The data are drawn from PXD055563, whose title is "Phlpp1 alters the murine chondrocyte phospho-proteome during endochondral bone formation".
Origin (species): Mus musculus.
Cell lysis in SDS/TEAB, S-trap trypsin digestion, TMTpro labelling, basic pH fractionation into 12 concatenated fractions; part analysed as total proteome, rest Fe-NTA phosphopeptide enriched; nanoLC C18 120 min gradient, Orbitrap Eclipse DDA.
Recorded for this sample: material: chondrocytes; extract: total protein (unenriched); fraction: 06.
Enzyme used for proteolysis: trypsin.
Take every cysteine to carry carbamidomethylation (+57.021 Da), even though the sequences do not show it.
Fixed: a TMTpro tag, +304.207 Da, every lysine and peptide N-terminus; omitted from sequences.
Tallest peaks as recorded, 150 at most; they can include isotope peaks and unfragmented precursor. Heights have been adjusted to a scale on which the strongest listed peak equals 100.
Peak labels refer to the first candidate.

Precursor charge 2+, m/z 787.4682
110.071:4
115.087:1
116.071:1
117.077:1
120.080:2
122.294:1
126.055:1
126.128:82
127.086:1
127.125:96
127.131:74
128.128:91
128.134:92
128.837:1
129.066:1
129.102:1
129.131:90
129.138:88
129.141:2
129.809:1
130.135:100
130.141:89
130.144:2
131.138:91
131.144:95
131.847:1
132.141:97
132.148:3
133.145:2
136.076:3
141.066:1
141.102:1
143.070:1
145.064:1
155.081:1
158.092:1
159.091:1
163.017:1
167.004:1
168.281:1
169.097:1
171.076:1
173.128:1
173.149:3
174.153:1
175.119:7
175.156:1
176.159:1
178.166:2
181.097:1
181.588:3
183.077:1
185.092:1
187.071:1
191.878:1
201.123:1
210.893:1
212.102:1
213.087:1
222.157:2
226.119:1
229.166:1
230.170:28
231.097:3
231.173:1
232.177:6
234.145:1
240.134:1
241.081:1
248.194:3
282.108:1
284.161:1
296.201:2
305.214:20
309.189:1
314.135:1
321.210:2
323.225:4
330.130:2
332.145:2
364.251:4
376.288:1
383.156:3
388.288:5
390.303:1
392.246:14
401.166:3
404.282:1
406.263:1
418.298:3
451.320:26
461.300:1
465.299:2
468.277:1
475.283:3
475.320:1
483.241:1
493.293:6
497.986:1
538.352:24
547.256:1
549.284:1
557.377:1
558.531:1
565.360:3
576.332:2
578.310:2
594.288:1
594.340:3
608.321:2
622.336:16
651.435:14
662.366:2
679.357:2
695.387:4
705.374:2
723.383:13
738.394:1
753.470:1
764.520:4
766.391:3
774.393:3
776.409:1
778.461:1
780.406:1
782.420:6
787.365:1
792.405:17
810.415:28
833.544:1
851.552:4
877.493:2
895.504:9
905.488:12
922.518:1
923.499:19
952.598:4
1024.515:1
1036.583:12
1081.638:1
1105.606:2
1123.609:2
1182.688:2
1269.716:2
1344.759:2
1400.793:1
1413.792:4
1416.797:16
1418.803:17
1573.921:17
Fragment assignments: 451.320: y1 +K; 538.352: y2 +S; 651.435: y3 +I; 764.520: y4 +I; 851.552: y5 +S; 952.598: y6 +T; 1081.638: y7 +E; 1182.688: y8 +T; 392.246: b1 +S; 493.293: b2 +T; 622.336: b3 +E; 723.383: b4 +T; 810.415: b5 +S; 923.499: b6 +I; 1036.583: b7 +I; 1123.609: b8 +S; 833.544: y5-H2O; 475.283: b2-H2O; 705.374: b4-H2O; 792.405: b5-H2O; 905.488: b6-H2O; 1105.606: b8-H2O; 364.251: a1; 465.299: a2; 594.340: a3; 695.387: a4; 782.420: a5; 895.504: a6; 778.461: precursor-H2O++; 1573.921: precursor; 173.128: int(SI-CO); 201.123: int(SI); 213.087: int(TE-H2O); 231.097: int(TE); 314.135: int(TET-H2O); 332.145: int(TET); 305.214: intact tag; 126.128: reporter; 127.125: reporter; 127.131: reporter; 128.128: reporter; 128.134: reporter; 129.131: reporter; 129.138: reporter; 129.141: reporter; 130.135: reporter; 130.141: reporter; 130.144: reporter; 131.138: reporter; 131.144: reporter; 132.141: reporter; 132.148: reporter; 133.145: reporter
ID: STETSIISK (confidence 0.99)
Molecular formula: C56[13C]14H122N12[15N]4O23
Explained intensity: 87%
Bond coverage: 8 of 8
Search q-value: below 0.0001
Protein match: Transcriptional regulator ATRX (Atrx, Q61687)
Protein positions: 779-787